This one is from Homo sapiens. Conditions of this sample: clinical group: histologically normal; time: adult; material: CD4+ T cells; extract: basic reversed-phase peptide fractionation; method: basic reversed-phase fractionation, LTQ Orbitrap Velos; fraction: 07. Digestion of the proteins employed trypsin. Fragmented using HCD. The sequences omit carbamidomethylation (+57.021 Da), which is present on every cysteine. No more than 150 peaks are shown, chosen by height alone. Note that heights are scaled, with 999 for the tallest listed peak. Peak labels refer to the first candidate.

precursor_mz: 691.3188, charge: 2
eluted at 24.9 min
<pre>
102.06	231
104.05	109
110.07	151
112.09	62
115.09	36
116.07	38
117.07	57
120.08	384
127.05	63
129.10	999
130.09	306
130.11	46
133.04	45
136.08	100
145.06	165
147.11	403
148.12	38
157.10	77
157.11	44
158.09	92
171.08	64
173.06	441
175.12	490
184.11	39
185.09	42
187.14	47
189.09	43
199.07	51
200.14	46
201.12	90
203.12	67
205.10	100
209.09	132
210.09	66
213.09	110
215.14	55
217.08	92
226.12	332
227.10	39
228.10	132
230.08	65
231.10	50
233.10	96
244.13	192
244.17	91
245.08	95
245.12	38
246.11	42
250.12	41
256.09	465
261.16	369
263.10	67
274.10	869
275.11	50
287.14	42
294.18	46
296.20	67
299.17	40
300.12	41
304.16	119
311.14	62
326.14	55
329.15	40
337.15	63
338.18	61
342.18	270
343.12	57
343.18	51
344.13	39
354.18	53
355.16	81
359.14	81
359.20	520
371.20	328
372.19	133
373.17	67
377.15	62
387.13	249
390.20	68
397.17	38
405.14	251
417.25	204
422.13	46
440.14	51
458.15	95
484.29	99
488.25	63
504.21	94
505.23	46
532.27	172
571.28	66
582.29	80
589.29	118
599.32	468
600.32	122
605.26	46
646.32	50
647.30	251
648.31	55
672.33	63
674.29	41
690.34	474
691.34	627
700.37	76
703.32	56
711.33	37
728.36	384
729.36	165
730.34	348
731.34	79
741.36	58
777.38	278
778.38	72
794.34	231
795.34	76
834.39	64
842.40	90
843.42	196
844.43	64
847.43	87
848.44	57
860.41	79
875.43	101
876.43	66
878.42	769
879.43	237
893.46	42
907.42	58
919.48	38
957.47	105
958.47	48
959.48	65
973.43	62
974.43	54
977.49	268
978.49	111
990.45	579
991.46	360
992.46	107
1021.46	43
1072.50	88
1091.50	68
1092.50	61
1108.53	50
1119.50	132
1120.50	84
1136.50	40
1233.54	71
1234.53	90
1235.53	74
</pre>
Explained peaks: E immonium (102.06) | M immonium (104.05) | R-NH3 immonium (112.09) | a1 (145.06) | y1-H2O (157.11) | y1-NH3 (158.09) | b1 (173.06) | y1 (175.12) | y2-NH3 (245.12) | a2 (246.11) | b2-H2O (256.09) | b2 (274.10) | b2+i (275.11) | y3-NH3 (342.18) | y3-NH3+i (343.18) | y3 (359.20) | a3 (377.15) | b3-H2O (387.13) | b3 (405.14) | y4 (488.25) | b4 (504.21) | y5-H2O (571.28) | y5 (589.29) | b5 (605.26) | y6-H2O (672.33) | b6-H2O (674.29) | y7 (777.38) | y7+i (778.38) | y8-H2O (860.41) | y8 (878.42) | y8+i (879.43) | y9-H2O (959.48) | y9 (977.49) | y9+i (978.49) | y10-NH3 (1091.50) | y10-NH3+i (1092.50) | y10 (1108.53)
Match: [Carbamyl]-ETMVTSTTEPSR, 99%
Modified residues: carbamylation on the N-terminus
Precursor mass error: +2.8 ppm
Protein: Glucosidase 2 subunit beta (PRKCSH, P14314)
Location: 488-499
Order not shown by the fragments: S6-T7, P10-S11